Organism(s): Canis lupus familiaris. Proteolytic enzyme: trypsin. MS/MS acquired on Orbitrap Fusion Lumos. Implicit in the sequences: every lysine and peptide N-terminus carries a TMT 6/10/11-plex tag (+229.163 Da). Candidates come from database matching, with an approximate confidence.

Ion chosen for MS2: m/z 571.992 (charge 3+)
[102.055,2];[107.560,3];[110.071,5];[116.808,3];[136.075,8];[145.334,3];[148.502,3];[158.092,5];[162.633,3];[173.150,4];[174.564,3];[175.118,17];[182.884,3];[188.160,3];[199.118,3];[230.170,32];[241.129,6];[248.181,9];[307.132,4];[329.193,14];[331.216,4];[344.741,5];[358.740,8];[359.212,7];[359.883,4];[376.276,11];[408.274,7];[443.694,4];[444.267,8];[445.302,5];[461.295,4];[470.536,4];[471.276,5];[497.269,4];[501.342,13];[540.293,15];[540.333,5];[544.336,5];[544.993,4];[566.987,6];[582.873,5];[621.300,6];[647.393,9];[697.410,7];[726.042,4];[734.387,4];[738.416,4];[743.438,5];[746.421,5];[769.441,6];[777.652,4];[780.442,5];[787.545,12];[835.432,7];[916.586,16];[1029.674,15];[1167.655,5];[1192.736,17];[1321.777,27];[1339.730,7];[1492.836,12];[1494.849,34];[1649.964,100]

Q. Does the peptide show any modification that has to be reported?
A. Yes. Modification list: oxidation on M9.

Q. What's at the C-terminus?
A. Arginine, symbol R.

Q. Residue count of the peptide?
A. Length: 10 residues.

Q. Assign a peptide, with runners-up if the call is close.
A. EKVTIYEAM(ox)R, very high

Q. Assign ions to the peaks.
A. 230.17 [tag ion] | 1321.78 [b7] | 175.12 [y1] | 1192.74 [b6] | 916.59 [b4] | 1029.67 [b5] | 329.19 [y3-CH4SO] | 787.55 [a3] | 136.08 [imm Y] | 358.74 [b2^2+] | 359.21 [b1] | 835.43 [y7-CH4SO] | 408.27 [b3^2+] | 621.30 [y5-CH4SO] | 158.09 [y1-NH3] | 734.39 [y6-CH4SO] | 331.22 [a1] | 102.06 [imm E]

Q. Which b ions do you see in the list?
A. b1, b2, b3, b4, b5, b6 and b7.

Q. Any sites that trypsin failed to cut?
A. 1 in total, after K2.

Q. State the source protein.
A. Plectin (PLEC, A0A8I3N0L9), residues 3446 to 3455.